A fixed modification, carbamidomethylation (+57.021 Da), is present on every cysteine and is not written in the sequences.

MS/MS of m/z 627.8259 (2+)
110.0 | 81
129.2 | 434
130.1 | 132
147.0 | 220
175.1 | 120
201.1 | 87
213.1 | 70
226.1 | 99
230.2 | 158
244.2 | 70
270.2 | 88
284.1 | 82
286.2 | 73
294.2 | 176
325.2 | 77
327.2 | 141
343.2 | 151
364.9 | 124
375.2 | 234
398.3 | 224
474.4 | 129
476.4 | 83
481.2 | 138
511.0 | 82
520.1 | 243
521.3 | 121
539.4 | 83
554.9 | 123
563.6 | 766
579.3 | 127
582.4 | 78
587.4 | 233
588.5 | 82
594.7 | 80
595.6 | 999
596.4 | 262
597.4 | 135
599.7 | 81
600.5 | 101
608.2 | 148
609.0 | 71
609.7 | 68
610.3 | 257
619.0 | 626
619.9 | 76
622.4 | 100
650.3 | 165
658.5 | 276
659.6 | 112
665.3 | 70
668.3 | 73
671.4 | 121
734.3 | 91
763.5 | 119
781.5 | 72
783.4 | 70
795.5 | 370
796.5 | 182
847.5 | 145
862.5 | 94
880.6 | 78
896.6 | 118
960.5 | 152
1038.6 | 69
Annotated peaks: 110.0 imm. H | 129.2 y1-H2O+ | 244.2 y2-NH3+ | 286.2 b3-H2O+ | 294.2 y6++ | 343.2 b4-H2O+ | 375.2 y4+ | 398.3 y8++ | 474.4 y5+ | 476.4 y10++ | 520.1 y11++ | 563.6 y12++ | 579.3 b6-H2O+ | 587.4 y6+ | 588.5 y6+ isotope | 619.0 prec-H2O++ | 650.3 b7-H2O+ | 658.5 y7+ | 659.6 y7+ isotope | 668.3 b7+ | 763.5 b8-H2O+ | 781.5 b8+ | 795.5 y8+ | 796.5 y8+ isotope | 862.5 b9-H2O+ | 880.6 b9+ | 1038.6 y11+
Sequence: ESSGVHALVGGNK (prob. 0.99)
Calculated mass: 1253.6364 Da; Error: +0.7 ppm; Share of listed intensity explained: 51%; Precursor neutral mass: 1253.637 Da

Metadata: Derived from Toxoplasma gondii. The peptides result from digestion with trypsin. The mass spectrometer was Orbitrap Eclipse. MS2 resolution: low (0.5 m/z tolerance).